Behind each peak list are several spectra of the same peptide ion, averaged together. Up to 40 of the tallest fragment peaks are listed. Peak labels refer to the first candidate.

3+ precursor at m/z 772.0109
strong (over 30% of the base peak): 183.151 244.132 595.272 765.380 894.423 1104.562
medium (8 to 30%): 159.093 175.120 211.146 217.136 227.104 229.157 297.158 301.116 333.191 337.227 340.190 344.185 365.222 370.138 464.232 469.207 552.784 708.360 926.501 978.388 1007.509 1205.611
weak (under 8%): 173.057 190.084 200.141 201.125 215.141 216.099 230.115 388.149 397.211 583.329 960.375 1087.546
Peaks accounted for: 175.12 y1, 333.19 y3, 464.23 y4, 595.27 y5, 708.36 y6, 765.38 y7, 894.42 y8, 1007.51 y9, 1104.56 y10, 552.78 y10^2, 1205.61 y11, 173.06 b2, 301.12 b3, 388.15 b4, 978.39 b10, 370.14 b4-H2O, 469.21 b5-H2O, 960.38 b10-H2O, 183.15 internal PL-CO, 211.15 internal PL, 216.10 internal QS, 340.19 internal PLE, 397.21 internal PLEG
What it could be:
* N[+0.9840]GQSVDTSMGMTPLEGLMMGTR (confidence 99%)
Modified residues: deamidation on N1
Molecular formula: C92H156N26O35S4
Monoisotopic mass: 2313.0109 Da
Intensity explained: 74%
Bond coverage: 14 of 21
Protein match: Propionate kinase (tdcD, P11868)
Position in protein: 215-236

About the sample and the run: Species of origin: Escherichia coli. Which fragmentation method? HCD.